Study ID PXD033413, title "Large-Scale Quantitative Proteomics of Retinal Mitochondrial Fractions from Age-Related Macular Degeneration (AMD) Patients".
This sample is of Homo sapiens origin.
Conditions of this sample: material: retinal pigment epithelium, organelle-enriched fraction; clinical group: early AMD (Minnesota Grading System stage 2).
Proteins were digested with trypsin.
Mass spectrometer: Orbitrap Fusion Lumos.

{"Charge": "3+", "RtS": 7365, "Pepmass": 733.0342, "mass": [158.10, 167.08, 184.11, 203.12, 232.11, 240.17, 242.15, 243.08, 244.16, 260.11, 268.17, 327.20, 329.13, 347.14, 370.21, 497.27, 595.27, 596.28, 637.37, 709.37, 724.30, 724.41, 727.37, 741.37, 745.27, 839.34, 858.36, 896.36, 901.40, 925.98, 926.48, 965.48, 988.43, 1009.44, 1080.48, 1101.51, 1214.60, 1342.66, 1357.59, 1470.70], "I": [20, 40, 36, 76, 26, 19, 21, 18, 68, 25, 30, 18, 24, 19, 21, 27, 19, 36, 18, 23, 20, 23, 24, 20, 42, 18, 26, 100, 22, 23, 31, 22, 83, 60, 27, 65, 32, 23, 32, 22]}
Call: QMSPGIIQQLLSC[+57.0215]SC[+57.0215]HLPK
Reliability: very high, 99%
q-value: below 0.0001
Measured neutral mass: 2196.081 Da
Peaks accounted for: 232.11 a2; 242.15 int IQ; 243.08 b2-17; 244.16 y2; 260.11 b2; 268.17 int PGI; 329.13 b3-18; 347.14 b3; 370.21 int IQQ; 596.28 b6-18; 637.37 int PGIIQQ; 709.37 b7-18; 741.37 y6; 901.40 y7; 925.98 y16^2; 926.48 y16^2 M+1; 965.48 b9-18; 988.43 y8; 1101.51 y9; 1214.60 y10; 1342.66 y11